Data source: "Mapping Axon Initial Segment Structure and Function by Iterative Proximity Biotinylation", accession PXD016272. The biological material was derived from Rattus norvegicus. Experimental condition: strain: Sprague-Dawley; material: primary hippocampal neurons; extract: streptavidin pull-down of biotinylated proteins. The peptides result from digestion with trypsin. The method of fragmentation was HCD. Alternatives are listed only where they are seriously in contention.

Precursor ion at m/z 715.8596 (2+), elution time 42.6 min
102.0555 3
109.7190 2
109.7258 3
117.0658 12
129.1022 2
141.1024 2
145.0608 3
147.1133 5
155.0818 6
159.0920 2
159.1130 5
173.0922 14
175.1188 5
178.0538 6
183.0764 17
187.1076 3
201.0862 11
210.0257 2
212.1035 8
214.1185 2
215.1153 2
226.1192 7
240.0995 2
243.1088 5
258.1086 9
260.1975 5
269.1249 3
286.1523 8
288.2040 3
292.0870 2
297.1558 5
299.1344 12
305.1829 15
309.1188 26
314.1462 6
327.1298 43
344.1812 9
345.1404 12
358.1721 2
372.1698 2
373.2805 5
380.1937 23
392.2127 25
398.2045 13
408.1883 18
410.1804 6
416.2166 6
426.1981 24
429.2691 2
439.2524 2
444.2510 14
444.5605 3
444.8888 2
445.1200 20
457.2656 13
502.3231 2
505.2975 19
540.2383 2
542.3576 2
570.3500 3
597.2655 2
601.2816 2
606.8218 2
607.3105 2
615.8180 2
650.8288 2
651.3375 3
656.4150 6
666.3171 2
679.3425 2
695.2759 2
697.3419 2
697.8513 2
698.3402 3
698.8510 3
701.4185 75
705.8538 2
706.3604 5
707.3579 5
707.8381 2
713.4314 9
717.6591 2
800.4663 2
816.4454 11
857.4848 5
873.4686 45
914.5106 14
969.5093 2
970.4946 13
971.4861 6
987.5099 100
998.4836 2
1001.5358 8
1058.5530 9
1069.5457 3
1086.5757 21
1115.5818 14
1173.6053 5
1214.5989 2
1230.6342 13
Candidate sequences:
#1 EAGSVNGDPVLSGTK - high
Modifications: none | Share of listed intensity explained: 58% | Precursor neutral mass: 1429.705 Da
Ion assignments:
102.06  a1
117.07  internal-GS-CO
129.10  y1-H2O
145.06  internal-GS
147.11  y1
159.11  internal-SV-CO
173.09  a2
183.08  b2-H2O
187.11  internal-SV
201.09  b2
214.12  internal-VN
240.10  b3-H2O
258.11  b3
305.18  y3
327.13  b4-H2O
345.14  b4
358.17  internal-GSVN
392.21  y4
426.20  b5-H2O
505.30  y5
540.24  b6-H2O
597.27  b7-H2O
606.82  y13-H2O 2+
607.31  y13-NH3 2+
615.82  y13 2+
651.34  y14 2+
701.42  y7
816.45  y8
873.47  y9
969.51  y10-H2O
970.49  y10-NH3
987.51  y10
1069.55  y11-NH3
1086.58  y11
1173.61  y12
1230.63  y13
Likely interfering peptide: AGGGAGGSGGSGPSAILR, charge 2, m/z 714.86; its peaks: y1 175.12, b4 243.11, y2 288.20, b5 314.15, y7 713.43, y8 800.47, y9 857.48, y10 914.51, y11 1001.54, y12 1058.55, y13 1115.58